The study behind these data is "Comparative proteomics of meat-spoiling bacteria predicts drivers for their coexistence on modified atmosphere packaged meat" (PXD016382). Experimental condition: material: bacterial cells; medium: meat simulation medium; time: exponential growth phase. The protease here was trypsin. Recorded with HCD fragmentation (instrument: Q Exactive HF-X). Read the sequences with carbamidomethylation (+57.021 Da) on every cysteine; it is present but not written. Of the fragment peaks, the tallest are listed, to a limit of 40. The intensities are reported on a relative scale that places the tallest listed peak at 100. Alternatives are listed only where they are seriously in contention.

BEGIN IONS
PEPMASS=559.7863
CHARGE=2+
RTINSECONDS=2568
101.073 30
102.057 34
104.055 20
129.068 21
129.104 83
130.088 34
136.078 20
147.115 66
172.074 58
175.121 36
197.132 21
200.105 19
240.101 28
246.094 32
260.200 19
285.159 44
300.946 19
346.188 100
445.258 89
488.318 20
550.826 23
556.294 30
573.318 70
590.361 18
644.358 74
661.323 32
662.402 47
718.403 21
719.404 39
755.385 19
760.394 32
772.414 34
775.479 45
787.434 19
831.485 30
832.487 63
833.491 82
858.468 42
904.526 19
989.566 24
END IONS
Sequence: MNLVEVEER [good, 90%]
Molecular formula: C46H79N13O17S; Calculated mass: 1117.5438 Da; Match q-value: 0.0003; Species: Carnobacterium maltaromaticum; Residues the ladder does not order: M1-N2, E5-E8
Peak labels: 175.121 y1, 760.394 y6, 661.323 y5, 246.094 b2, 104.055 imm. M